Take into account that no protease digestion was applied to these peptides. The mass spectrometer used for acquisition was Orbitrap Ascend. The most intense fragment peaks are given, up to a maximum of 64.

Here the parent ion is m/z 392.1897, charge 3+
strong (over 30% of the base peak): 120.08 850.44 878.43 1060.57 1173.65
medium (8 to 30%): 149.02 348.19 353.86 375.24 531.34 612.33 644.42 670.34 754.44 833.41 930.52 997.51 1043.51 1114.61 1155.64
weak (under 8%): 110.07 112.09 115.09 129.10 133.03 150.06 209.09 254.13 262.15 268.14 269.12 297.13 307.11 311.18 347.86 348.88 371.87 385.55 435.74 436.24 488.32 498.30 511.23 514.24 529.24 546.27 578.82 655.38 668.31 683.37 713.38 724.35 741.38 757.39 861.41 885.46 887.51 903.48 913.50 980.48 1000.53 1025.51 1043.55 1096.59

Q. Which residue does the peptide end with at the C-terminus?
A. M, that is, methionine.

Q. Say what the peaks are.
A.
150.06,y1
297.13,y2
514.24,b4
670.34,b5
741.38,b6
878.43,b7
1025.51,b8
254.13,b2-NH3
724.35,b6-NH3
861.41,b7-NH3
713.38,a6
850.44,a7
997.51,a8
110.07,immonium H
112.09,immonium R-NH3
120.08,immonium F

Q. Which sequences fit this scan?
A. NRQDRAHFM (high, 99%)

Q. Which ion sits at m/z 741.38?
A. m/z 741.38 is assigned as b6, that is, the first 6 residues (NRQDRA), charge 1+.

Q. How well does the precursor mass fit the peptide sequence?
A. Error in ppm: +0.9 (calculated m/z 392.1893).

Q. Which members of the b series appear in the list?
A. b4, b5, b6, b7 and b8.

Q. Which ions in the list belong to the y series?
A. y1 and y2.